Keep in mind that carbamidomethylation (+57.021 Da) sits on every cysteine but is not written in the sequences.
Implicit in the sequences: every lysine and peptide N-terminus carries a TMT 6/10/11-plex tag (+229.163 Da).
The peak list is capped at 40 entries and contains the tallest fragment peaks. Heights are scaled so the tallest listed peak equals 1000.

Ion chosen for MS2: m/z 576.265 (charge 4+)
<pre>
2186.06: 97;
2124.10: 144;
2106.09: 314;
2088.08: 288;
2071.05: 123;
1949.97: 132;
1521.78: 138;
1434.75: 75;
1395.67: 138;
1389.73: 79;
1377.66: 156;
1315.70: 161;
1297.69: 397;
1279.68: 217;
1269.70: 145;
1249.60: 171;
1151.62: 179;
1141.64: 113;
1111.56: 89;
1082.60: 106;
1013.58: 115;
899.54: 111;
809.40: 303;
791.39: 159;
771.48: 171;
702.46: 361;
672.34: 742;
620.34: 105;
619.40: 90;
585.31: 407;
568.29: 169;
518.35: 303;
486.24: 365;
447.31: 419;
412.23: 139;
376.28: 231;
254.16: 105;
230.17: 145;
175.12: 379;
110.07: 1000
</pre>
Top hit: KDS(+79.97)QNSS(+79.97)QHSVSSHR (confidence 65%); else KDS(+79.97)QNS(+79.97)SQHSVSSHR (confidence 30%)
Too few site-determining ions to place the modification firmly.
Neutral mass: 2301.031 Da
Fragment ions for the leading candidate:
mz,ion
175.12,y1
486.24,y4
585.31,y5
672.34,y6
809.40,y7
702.46,b2
1111.56,b5
568.29,y5-NH3
791.39,y7-H2O
771.48,b3-H3PO4
899.54,b4-H3PO4
1013.58,b5-H3PO4
1395.67,b8-H3PO4
110.07,Imm-H
230.17,cleaved tag

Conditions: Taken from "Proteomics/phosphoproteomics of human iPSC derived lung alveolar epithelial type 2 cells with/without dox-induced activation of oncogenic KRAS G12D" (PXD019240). Sample from Homo sapiens. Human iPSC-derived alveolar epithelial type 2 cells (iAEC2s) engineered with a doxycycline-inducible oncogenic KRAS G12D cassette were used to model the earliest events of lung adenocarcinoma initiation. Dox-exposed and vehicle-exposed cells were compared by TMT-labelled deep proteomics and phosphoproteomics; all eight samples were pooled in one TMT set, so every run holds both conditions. Sample details: strain: iPSC line with NKX2-1 GFP and SFTPC tdTomato reporters; material: iPSC-derived alveolar epithelial type 2 cells; genotype: doxycycline-inducible KRAS G12D in AAVS1; extract: phosphopeptide enrichment; tmt mix: doxycycline vs vehicle. Proteins were subjected to digestion with trypsin. These spectra were measured on Q Exactive HF-X. Charge deconvolution was applied to those fragments whose charge was readable.